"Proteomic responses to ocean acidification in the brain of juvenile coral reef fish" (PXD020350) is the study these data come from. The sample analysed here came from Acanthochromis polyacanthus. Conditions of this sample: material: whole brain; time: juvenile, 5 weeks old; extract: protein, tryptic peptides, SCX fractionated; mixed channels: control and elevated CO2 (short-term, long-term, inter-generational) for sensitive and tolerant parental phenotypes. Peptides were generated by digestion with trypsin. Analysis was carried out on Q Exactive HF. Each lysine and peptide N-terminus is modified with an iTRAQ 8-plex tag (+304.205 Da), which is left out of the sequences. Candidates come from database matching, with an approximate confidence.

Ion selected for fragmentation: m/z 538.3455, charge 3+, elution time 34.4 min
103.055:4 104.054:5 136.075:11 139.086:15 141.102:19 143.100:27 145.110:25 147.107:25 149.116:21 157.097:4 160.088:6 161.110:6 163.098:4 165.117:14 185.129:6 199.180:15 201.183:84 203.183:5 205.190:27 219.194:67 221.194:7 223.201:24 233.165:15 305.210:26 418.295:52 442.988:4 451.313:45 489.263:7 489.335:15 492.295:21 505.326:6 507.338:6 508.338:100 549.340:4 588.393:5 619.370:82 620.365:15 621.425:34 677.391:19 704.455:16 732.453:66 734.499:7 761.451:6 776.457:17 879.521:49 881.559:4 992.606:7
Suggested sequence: LSNIFIIGK
Match confidence: 99%
Bond coverage: 8 of 8; Protein match: 40S ribosomal protein S4 (A0A3Q1EM41); Position in protein: 222-230
Marked peaks:
508.338 y2
619.370 b3
732.453 b4
418.295 b1
879.521 b5
451.313 y1
621.425 y3
305.210 whole tag
704.455 a4
992.606 b6
734.499 y4
505.326 b2